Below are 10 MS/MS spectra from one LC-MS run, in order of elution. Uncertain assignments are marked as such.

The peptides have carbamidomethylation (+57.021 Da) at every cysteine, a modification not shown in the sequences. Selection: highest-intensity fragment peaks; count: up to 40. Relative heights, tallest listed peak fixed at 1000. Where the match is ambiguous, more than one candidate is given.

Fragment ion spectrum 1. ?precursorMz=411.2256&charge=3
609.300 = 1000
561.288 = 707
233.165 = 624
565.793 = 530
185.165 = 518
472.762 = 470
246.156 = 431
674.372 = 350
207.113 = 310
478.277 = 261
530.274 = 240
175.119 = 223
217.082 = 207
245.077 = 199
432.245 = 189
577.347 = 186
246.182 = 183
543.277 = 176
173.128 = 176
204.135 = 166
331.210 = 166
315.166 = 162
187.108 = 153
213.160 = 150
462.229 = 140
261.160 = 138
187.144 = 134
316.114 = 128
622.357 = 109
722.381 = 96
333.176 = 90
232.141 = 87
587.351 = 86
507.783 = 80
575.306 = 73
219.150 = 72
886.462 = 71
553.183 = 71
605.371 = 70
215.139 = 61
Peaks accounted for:
m/z 175.119: y1
m/z 472.762: y7 2+
m/z 530.274: y8 2+
m/z 565.793: y9 2+
Candidates, best first:
  VADEREELLR via the M+2 peak [favoured]
Observed mass: 1230.655 Da (M+2 peak)

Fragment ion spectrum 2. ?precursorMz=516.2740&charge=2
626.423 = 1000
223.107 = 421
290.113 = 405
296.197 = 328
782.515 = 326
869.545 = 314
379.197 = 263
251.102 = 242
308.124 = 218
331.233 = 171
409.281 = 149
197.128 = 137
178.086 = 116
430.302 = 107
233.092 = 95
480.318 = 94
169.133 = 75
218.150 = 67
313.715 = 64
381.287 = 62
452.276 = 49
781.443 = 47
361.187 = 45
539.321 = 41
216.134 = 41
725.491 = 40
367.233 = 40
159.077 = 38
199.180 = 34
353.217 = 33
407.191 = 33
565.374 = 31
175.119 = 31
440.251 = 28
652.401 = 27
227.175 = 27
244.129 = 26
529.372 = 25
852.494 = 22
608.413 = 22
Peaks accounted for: nothing assigned
Candidates, best first: unknown
Observed mass: 1030.533 Da

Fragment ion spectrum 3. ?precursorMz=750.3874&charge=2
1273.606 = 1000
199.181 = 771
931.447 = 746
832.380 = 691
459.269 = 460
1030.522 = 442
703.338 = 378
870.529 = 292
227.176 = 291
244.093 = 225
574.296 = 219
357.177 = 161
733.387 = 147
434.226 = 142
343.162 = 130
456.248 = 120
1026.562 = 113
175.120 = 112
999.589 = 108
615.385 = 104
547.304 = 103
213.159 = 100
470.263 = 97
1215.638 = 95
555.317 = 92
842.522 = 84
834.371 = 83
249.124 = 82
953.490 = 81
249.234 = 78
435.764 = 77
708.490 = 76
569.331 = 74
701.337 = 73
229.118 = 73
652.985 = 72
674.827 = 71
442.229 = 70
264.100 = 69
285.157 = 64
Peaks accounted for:
m/z 175.120: y1
m/z 199.181: a2
m/z 227.176: b2
m/z 229.118: internal EV
m/z 244.093: internal GGE
m/z 285.157: internal GNL
m/z 343.162: internal GGEV
m/z 357.177: internal IGGE
m/z 459.269: y4
m/z 470.263: b5
m/z 569.331: b6
m/z 574.296: y5
m/z 703.338: y6
m/z 832.380: y7
m/z 931.447: y8
m/z 1030.522: y9
m/z 1273.606: y12
Candidates, best first:
  LIGGEVVEEN(+0.98)GNLR [secure]
Error: -1.7 ppm
Matched intensity: 72%
Protein: UDP-N-acetylglucosamine 1-carboxyvinyltransferase (murA, O67315)
Observed mass: 1498.760 Da

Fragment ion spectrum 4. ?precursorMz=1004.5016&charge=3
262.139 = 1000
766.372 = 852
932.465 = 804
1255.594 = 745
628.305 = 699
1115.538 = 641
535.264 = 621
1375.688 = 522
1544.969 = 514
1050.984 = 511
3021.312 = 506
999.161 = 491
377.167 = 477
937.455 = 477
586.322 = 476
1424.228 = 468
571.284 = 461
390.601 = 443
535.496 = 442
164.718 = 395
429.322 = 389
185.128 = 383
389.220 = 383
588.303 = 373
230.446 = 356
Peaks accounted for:
m/z 185.128: b2
m/z 262.139: y2
m/z 535.264: y10 2+
m/z 586.322: y5
m/z 628.305: y12 2+
m/z 766.372: y14 2+
m/z 932.465: y9
m/z 1050.984: y19 2+
m/z 1255.594: y12
m/z 1375.688: b26 2+
Candidates, best first:
  LALEDAGIKPEEVDYIN(+0.98)AHGTSTPLNDK [probable]
Error: +1.9 ppm
Matched intensity: 49%
Protein: 3-oxoacyl-[acyl-carrier-protein] synthase 2 (fabF, O67612)
Observed mass: 3010.483 Da

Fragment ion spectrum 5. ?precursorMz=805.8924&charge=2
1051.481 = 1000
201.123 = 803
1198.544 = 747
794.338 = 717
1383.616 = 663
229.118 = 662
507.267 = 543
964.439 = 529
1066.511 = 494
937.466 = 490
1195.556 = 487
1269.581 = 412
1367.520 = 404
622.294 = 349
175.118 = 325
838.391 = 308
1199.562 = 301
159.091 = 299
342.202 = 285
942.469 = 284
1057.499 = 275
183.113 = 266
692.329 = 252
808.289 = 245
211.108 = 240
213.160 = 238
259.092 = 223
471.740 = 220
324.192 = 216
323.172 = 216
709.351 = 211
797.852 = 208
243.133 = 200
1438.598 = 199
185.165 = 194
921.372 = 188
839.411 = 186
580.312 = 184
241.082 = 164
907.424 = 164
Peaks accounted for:
m/z 175.118: y1
m/z 185.165: internal VI-CO
m/z 201.123: a2
m/z 211.108: b2-H2O
m/z 213.160: internal VI
m/z 229.118: b2
m/z 324.192: b3-H2O
m/z 342.202: b3
m/z 507.267: y4
m/z 622.294: y5
m/z 794.338: y7
m/z 907.424: y8
m/z 964.439: y9
m/z 1051.481: y10
m/z 1198.544: y11
m/z 1269.581: y12
Candidates, best first:
  EVIAFSGLGDN(+0.98)GQFR [secure]
Error: -2.1 ppm
Matched intensity: 52%
Protein: Tetraacyldisaccharide 4'-kinase (lpxK, O67572)
Observed mass: 1609.770 Da

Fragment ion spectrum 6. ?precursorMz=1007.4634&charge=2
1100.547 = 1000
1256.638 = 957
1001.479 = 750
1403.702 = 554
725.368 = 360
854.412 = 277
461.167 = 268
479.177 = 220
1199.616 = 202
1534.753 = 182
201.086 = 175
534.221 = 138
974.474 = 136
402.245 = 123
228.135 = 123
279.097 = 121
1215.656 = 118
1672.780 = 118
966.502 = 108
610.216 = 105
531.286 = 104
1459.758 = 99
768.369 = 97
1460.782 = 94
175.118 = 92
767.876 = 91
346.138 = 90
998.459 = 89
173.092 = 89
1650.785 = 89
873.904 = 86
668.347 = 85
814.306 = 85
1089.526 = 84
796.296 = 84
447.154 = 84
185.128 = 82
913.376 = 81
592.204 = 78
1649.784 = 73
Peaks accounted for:
m/z 173.092: a2
m/z 175.118: y1
m/z 201.086: b2
m/z 228.135: internal NL
m/z 279.097: internal YD
m/z 346.138: b3-H2O
m/z 402.245: y3
m/z 461.167: b4-H2O
m/z 479.177: b4
m/z 531.286: y4
m/z 592.204: b5-H2O
m/z 610.216: b5
m/z 668.347: y5
m/z 725.368: y6
m/z 767.876: y13 2+
m/z 796.296: b7-H2O
m/z 814.306: b7
m/z 854.412: y7
m/z 913.376: b8
m/z 1001.479: y8
m/z 1100.547: y9
m/z 1199.616: y10
m/z 1256.638: y11
m/z 1403.702: y12
m/z 1534.753: y13
m/z 1649.784: y14
m/z 1650.785: y14 iso1
Candidates, best first:
  EAYDMFGVVFEGHENLR via the M+1 peak [secure]
Matched intensity: 83%
Protein: NADH-quinone oxidoreductase subunit C/D 2 (nuoC2, O67335)
Observed mass: 2012.912 Da (M+1 peak)

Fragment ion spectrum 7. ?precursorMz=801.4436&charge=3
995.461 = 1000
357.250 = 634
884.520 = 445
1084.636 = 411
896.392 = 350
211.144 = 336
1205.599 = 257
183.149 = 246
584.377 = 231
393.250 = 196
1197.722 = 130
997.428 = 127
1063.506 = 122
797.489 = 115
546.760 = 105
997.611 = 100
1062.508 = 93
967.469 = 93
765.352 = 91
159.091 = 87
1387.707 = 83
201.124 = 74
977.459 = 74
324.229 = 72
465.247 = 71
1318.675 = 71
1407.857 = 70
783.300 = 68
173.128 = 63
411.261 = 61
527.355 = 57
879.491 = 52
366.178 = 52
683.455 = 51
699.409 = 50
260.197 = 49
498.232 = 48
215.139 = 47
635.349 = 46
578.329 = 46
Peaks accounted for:
m/z 173.128: internal IS-CO
m/z 183.149: internal PL-CO
m/z 201.124: internal IS
m/z 211.144: internal PL
m/z 260.197: y2
m/z 324.229: internal PLI
m/z 357.250: y3
m/z 411.261: internal PLIS
m/z 498.232: b10 2+
m/z 527.355: y5
m/z 546.760: b11 2+
m/z 584.377: y6
m/z 765.352: b8
m/z 797.489: y8
m/z 884.520: y9
m/z 896.392: b9
m/z 967.469: a10
m/z 977.459: b10-H2O
m/z 995.461: b10
m/z 997.611: y10
m/z 1084.636: y11
m/z 1197.722: y12
m/z 1205.599: b12
m/z 1318.675: b13
m/z 1387.707: b14-H2O
m/z 1407.857: y14
Candidates, best first:
  VIGGHGDEMVPLISISNVGGIPLK [secure]
Error: +2.1 ppm
Matched intensity: 83%
Protein: Malate dehydrogenase 1 (mdh1, O67655)
Observed mass: 2401.309 Da

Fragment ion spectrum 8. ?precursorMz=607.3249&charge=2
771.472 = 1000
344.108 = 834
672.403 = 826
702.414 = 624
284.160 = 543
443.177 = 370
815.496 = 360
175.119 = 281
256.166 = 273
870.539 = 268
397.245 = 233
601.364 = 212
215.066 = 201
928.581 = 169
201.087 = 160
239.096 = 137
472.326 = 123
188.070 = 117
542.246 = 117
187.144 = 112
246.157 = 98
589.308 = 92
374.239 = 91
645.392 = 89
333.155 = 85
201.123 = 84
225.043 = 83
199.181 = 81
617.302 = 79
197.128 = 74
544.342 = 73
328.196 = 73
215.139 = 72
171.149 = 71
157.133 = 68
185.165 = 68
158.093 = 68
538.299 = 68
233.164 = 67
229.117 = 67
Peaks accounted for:
m/z 158.093: y1-NH3
m/z 175.119: y1
m/z 201.087: internal AE
m/z 201.123: internal EV-CO
m/z 215.066: b2
m/z 229.117: internal EV
m/z 246.157: y2
m/z 328.196: y6-NH3 2+
m/z 344.108: b3
m/z 443.177: b4
m/z 472.326: y4
m/z 542.246: b5
m/z 601.364: y5
m/z 672.403: y6
m/z 771.472: y7
m/z 870.539: y8
Candidates, best first:
  (+27.99)-DAEVVAEIIAR [probable]
Error: +0.2 ppm
Matched intensity: 56%
Protein: Large ribosomal subunit protein uL18 (rplR, O67564)
Observed mass: 1212.635 Da

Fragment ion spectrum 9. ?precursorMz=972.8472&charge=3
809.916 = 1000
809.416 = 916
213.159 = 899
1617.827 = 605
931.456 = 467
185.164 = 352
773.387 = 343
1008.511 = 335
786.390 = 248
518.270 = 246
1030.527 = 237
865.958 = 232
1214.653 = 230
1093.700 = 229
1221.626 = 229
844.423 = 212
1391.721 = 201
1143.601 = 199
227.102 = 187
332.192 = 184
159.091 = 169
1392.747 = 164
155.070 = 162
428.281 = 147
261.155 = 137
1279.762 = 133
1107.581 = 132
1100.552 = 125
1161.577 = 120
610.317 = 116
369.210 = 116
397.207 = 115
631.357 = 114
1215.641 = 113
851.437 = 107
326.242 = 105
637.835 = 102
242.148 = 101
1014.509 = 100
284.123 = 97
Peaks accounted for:
m/z 242.148: internal AGL
m/z 773.387: y7
m/z 844.423: y8
m/z 931.456: y9
m/z 1014.509: b11
m/z 1030.527: y10
m/z 1143.601: y11
m/z 1161.577: b12
m/z 1214.653: y12
m/z 1221.626: y24-H2O 2+
Candidates, best first:
  ILSAADDASGLFIADQLALVSAGLEQGNR via the M+1 peak [probable]
Matched intensity: 22%
Protein: Flagellin (flaA, O67803)
Observed mass: 2915.520 Da (M+1 peak)

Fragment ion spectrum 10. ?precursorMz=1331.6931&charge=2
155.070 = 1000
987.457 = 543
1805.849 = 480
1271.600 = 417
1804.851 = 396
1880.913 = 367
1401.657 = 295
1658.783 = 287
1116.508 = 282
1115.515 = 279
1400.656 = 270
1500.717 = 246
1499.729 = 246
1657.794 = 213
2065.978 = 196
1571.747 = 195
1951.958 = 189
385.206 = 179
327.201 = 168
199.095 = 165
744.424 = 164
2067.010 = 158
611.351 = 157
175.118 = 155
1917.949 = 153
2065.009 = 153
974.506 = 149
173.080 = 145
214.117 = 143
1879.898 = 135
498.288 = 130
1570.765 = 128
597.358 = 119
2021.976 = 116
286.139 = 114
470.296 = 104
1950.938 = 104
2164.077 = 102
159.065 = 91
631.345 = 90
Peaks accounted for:
m/z 175.118: y1
m/z 286.139: internal LDG
m/z 385.206: b4
m/z 470.296: a5
m/z 498.288: b5
m/z 597.358: b6
m/z 744.424: b7
m/z 987.457: y8
m/z 1115.515: y9
m/z 1271.600: y11
m/z 1400.656: y12
m/z 1401.657: y12 iso1
m/z 1499.729: y13
m/z 1570.765: y14
m/z 1657.794: y15
m/z 1804.851: y16
m/z 1805.849: y16 iso1
m/z 1917.949: y17
m/z 2065.009: y18
m/z 2164.077: y19
Candidates, best first:
  VLDGIVFIFSAVEGVQPQSEANWR via the M+1 peak [secure]
Matched intensity: 51%
Protein: Elongation factor G (fusA, O66428)
Observed mass: 2661.372 Da (M+1 peak)

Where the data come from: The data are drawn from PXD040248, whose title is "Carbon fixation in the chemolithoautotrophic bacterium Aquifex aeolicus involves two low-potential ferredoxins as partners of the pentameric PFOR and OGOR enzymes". Sample organism: Aquifex aeolicus. Sample conditions: strain: VF5; material: cells; medium: SME mineral medium with thiosulfate under H2/CO2; time: late exponential phase; extract: total protein extract (5% SDS), S-Trap digestion. Digestion protease: trypsin. The mass spectrometer used was Q Exactive, with HCD as the fragmentation method.